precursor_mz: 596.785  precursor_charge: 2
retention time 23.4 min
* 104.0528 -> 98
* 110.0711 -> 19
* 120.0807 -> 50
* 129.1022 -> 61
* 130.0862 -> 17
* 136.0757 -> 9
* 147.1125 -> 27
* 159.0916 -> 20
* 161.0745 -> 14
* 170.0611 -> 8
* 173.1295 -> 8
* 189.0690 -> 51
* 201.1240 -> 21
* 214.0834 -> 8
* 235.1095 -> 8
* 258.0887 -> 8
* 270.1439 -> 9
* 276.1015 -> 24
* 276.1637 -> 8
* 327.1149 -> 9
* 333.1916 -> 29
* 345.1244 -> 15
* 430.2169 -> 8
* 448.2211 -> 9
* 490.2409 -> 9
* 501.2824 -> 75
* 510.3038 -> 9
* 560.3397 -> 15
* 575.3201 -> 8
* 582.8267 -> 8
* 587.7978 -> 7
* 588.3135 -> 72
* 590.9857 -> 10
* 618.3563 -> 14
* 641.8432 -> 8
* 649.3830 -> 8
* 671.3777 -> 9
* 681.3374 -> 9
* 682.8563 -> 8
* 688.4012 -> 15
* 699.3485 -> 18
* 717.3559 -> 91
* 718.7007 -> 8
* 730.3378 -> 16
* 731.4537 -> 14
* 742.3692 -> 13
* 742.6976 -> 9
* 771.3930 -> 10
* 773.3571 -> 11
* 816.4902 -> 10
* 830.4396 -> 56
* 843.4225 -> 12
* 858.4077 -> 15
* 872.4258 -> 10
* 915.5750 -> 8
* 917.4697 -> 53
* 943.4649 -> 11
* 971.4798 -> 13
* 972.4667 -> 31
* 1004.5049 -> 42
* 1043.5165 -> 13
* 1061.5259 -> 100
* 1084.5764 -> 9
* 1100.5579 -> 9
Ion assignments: 147.1125 is y1 | 333.1916 is y2 | 501.2824 is y4 | 588.3135 is y5 | 717.3559 is y6 | 830.4396 is y7 | 917.4697 is y8 | 1004.5049 is y9 | 1061.5259 is y10 | 189.0690 is b2 | 276.1015 is b3 | 129.1022 is y1-H2O | 130.0862 is y1-NH3 | 699.3485 is y6-H2O | 1043.5165 is y10-H2O | 258.0887 is b3-H2O | 345.1244 is b4-H2O | 161.0745 is a2 | 173.1295 is int. SL-CO | 201.1240 is int. SL | 104.0528 is imm(M) | 159.0916 is imm(W)
Likeliest peptide: MGSSLESPAWK
Confidence: 0.99
PTMs: none
Formula: C52H81N13O17S
Backbone bonds with an ion: 9 of 10
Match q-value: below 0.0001
Protein match: CBM6 domain-containing protein (Amuc_1437, B2UKY6)
Protein positions: 504-514
Neutral mass: 1191.555 Da
Residues whose order the peaks leave open: P8-A9
Likely interfering peptide: DISREELEKQALASAK [z=3] - 560.3397 is y6 | 688.4012 is y7 | 730.3378 is b6 | 816.4902 is y8 | 843.4225 is b7 | 972.4667 is b8 | 1100.5579 is b9

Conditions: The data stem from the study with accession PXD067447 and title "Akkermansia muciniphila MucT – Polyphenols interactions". In terms of species, the sample is from Akkermansia muciniphila ATCC BAA-835. Experimental condition: strain: MucT (ATCC BAA-835); material: cells; medium: basal medium; treatment: vehicle control; time: 21 h. Protein digestion was performed with trypsin. Fragmentation was carried out by HCD, with Orbitrap Exploris 480 as the instrument.